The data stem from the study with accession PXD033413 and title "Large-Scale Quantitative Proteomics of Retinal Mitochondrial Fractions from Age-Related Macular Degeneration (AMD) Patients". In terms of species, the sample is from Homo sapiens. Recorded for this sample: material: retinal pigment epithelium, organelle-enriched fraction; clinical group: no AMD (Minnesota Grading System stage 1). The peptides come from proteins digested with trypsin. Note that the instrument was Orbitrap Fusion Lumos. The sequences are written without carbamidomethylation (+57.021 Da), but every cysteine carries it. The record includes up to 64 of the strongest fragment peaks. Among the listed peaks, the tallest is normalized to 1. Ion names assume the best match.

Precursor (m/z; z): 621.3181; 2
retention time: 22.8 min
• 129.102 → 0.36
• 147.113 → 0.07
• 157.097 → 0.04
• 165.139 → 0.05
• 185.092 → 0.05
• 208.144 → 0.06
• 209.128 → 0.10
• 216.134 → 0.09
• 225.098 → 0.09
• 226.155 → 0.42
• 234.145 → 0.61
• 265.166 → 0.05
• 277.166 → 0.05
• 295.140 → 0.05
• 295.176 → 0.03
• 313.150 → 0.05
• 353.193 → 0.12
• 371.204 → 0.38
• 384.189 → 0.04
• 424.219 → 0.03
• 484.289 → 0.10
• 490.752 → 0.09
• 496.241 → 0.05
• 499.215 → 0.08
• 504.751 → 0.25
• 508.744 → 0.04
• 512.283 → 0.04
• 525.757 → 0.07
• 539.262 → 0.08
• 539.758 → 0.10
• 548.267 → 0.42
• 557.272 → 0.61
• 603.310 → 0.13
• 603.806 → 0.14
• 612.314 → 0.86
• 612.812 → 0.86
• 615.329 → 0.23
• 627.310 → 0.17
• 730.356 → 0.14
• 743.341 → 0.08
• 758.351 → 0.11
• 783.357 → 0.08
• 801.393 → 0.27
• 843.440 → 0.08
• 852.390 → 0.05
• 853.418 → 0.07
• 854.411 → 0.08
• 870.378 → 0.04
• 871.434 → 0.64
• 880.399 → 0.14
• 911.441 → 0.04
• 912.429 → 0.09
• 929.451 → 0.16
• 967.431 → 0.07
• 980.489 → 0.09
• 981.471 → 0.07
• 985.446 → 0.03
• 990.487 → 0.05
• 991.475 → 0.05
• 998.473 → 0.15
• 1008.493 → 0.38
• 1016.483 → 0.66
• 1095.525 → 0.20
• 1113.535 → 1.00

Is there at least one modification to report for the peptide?
None to report.

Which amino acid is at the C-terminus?
Lysine, K.

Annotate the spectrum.
y1 +K 147.113 | y2 +S 234.145 | y3 +H 371.204 | y4 +L 484.289 | y5 +M 615.329 | y6 +D 730.356 | y7 +A 801.393 | y8 +Q 929.451 | y9 +S 1016.483 | y9²⁺ 508.744 | y10 +P 1113.535 | y10²⁺ 557.272 | b2 +KP 226.155 | b5 +SQA 512.283 | b6 +D 627.310 | b7 +M 758.351 | b8 +L 871.434 | b9 +H 1008.493 | b9²⁺ 504.751 | b10 +S 1095.525 | b10²⁺ 548.267 | y1-H2O 129.102 | y2-H2O 216.134 | y3-H2O 353.193 | y8-H2O 911.441 | y8-NH3 912.429 | y9-H2O 998.473 | b2-H2O 208.144 | b2-NH3 209.128 | b3-H2O 295.176 | b4-NH3 424.219 | b8-H2O 853.418 | b8-NH3 854.411 | b9-H2O 990.487 | b9-NH3 991.475 | b9-NH3²⁺ 496.241 | b10-H2O²⁺ 539.262 | b10-NH3²⁺ 539.758 | a8 843.440 | precursor-H2O²⁺ 612.314 | precursor-NH3²⁺ 612.812 | int. PS-CO 157.097 | int. PS 185.092 | int. HS 225.098 | int. PSQ-H2O 295.140 | int. PSQ 313.150 | int. PSQA 384.189 | int. PSQAD 499.215

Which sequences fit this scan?
KPSQADMLHSK, probability 99%